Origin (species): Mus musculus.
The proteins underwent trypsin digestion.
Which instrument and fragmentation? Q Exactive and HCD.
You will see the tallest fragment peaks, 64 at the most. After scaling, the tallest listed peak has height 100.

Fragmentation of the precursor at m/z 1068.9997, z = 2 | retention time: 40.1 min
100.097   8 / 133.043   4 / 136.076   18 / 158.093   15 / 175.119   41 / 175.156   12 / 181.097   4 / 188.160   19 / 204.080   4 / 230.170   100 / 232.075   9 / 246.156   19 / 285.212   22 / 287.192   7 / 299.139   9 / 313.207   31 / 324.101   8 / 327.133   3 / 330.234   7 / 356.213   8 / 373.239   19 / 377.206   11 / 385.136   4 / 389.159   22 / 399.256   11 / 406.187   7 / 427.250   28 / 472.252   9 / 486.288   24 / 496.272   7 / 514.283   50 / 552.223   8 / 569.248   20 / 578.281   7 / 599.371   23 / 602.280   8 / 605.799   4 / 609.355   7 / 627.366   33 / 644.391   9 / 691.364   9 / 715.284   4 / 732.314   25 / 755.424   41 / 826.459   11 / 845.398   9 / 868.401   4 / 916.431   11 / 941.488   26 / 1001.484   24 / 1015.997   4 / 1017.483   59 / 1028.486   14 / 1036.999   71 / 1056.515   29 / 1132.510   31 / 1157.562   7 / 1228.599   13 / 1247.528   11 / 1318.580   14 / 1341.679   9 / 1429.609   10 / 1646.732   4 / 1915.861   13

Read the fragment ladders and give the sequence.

The precursor has m/z 1068.9997 and charge 2+, which gives a neutral mass of 2135.985 Da.

y series, reading in from the C-terminus, initial value water plus a proton (19.018):
y1 175.119: +156.101 = R
y2 246.156: +71.037 = A
y3 406.187: +160.031 = C(+57.02)
y4 569.248: +163.061 = Y
y5 732.314: +163.066 = Y
y6 845.398: +113.084 = L/I
y7 916.431: +71.033 = A
y8 1017.483: +101.052 = T
y9 1132.510: +115.027 = D
y10 1247.528: +115.018 = D
y11 1318.580: +71.052 = A
Gap from the last y ion to MH+: 818.41 = unidentified residues

Here is the b series, read from the N-terminus and starting from a proton (1.007):
b1 377.206: +376.199 = M(+15.99) with the terminal +229.16
b3 578.281: +201.075 = a gap, perhaps N + S
b4 691.364: +113.083 = L/I

Between the cleavages of b 691.364 and y 1318.580, by the precursor mass: 128.06 = Q

What the steps support is (+229.16)-M(+15.99){201.075}LQADDTALYYC(+57.02)AR; they leave the rest open. L stands for leucine or isoleucine, which have the same mass.

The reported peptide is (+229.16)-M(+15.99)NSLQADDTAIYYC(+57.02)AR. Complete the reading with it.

The gap of 201.075 is NS, calculated 201.075.
Whole peptide: calculated 2135.982 Da, measured 2135.985.

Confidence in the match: firm
Explained peaks: 175.12 (y1 +R), 246.16 (y2 +A), 406.19 (y3 +C(+57.02)), 569.25 (y4 +Y), 732.31 (y5 +Y), 845.40 (y6 +I), 916.43 (y7 +A), 1017.48 (y8 +T), 1132.51 (y9 +D), 1247.53 (y10 +D), 1318.58 (y11 +A), 377.21 (b1 +(+229.16)-M(+15.99)), 578.28 (b3 +NS), 691.36 (b4 +L), 158.09 (y1-17), 389.16 (y3-17), 552.22 (y4-17), 715.28 (y5-17), 1429.61 (y12-17), 427.25 (b2-64), 514.28 (b3-64), 627.37 (b4-64), 755.42 (b5-64), 826.46 (b6-64), 941.49 (b7-64), 1056.52 (b8-64), 1157.56 (b9-64), 1228.60 (b10-64), 1341.68 (b11-64), 1037.00 (prec-64^2+), 133.04 (imm. C(cam)), 136.08 (imm. Y), 230.17 (intact tag)